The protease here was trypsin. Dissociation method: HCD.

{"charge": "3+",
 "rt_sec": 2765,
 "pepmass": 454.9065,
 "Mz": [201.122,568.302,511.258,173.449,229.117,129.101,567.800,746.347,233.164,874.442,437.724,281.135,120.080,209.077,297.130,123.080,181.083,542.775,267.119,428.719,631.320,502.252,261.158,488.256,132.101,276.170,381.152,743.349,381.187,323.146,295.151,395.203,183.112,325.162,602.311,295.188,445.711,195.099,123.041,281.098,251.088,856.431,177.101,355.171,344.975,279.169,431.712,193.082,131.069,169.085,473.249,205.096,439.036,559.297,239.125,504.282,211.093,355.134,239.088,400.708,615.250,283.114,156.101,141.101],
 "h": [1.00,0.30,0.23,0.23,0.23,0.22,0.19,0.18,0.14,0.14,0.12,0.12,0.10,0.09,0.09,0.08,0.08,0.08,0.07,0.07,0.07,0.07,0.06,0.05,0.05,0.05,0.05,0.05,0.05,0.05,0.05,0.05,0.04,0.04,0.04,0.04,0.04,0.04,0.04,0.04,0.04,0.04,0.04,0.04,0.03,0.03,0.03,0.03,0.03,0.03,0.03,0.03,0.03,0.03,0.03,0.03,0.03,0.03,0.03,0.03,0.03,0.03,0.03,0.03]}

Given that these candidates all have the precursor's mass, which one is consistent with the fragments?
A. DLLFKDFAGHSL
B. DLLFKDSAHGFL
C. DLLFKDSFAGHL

DLLFKDSAHGFL (B). In terms of matched b and y ions, the counts are 8 for A, 11 for B and 8 for C.

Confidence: 0.99
Labelled peaks: Imm-F 120.080, y1+ 132.101, int. GF-CO 177.101, a2+ 201.122, int. GF 205.096, b2+ 229.117, y2-H2O+ 261.158, int. FK 276.170, y2+ 279.169, y8-H2O++ 428.719, y8++ 437.724, y4+ 473.249, y9-H2O++ 502.252, int. LFKD 504.282, y9++ 511.258, b10++ 542.775, y10++ 567.800, y6+ 631.320, y7+ 746.347, y8-H2O+ 856.431, y8+ 874.442